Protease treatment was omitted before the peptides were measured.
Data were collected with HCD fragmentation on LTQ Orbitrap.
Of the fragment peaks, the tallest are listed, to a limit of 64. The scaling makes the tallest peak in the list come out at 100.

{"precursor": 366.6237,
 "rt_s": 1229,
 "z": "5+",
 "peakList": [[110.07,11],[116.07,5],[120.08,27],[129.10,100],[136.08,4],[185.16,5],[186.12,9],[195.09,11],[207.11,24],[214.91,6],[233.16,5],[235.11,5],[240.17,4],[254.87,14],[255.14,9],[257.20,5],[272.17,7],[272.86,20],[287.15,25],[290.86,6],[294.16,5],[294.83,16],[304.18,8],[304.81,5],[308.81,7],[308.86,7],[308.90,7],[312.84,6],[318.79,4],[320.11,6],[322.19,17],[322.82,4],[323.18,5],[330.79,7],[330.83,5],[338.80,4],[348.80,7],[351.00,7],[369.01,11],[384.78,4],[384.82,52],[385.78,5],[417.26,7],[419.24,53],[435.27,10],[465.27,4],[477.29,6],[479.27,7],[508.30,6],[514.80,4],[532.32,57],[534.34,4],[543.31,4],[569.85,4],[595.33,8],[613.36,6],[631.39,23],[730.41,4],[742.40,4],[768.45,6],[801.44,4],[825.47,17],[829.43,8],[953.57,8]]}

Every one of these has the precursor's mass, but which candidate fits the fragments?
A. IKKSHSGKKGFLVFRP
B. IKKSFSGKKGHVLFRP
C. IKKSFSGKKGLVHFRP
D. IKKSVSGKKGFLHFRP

Choice B, IKKSFSGKKGHVLFRP.

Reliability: confident
Ions assigned: {"532.32": "y4", "419.24": "y3", "120.08": "immonium F", "631.39": "y5", "825.47": "y7", "110.07": "immonium H", "255.14": "y2-NH3", "953.57": "y8", "272.17": "y2", "417.26": "internal-LFR", "613.36": "y11^2+", "477.29": "y8^2+", "768.45": "y6", "294.16": "internal-GHV", "116.07": "y1", "323.18": "internal-KGH", "730.41": "y13^2+", "569.85": "y10^2+"}